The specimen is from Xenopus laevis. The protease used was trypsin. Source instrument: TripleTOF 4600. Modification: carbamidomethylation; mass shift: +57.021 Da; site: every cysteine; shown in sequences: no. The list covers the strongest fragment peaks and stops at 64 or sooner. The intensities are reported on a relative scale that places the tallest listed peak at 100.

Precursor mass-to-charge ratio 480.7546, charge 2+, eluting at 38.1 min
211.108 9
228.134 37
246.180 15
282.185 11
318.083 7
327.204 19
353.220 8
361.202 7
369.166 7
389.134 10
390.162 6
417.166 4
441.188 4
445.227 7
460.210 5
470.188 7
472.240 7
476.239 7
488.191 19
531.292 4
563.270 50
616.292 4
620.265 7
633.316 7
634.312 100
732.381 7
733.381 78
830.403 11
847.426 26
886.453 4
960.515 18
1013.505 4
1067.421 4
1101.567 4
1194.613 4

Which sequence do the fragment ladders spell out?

For precursor m/z 480.7546 and charge 2+: neutral mass 959.495 Da.

y ions read from the C-terminal end; the starting point is water plus a proton (19.018):
y2 246.180: +227.162 = a gap that fits K + V (order open)
y3 361.202: +115.022 = D
y4 476.239: +115.037 = D
y5 563.270: +87.031 = S
y6 634.312: +71.042 = A
y7 733.381: +99.069 = V
y8 847.426: +114.045 = N
From the end of the y ladder to the whole peptide (MH+): 113.08 = L/I

Starting from a proton (1.007), the b series reads from the N-terminus:
b2 228.134: +227.127 = a gap that fits A + R, or L/I + N, or Q + V (order open)
b3 327.204: +99.070 = V

Putting the steps together: LNVASDD[227.162]. This is not a full sequence. L = Leu or Ile.

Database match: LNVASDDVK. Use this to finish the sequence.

VK accounts for the 227.162 gap (calc. 227.163).
Whole peptide: calculated 959.492 Da, measured 959.495.

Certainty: 99%
Peaks accounted for:
* 246.18 = y2+
* 361.20 = y3+
* 476.24 = y4+
* 563.27 = y5+
* 634.31 = y6+
* 733.38 = y7+
* 847.43 = y8+
* 228.13 = b2+
* 327.20 = b3+
* 616.29 = y6-H2O+
* 830.40 = y8-NH3+
* 211.11 = b2-NH3+
* 472.24 = prec-NH3++
* 389.13 = internal-ASDD
* 417.17 = internal-SDDV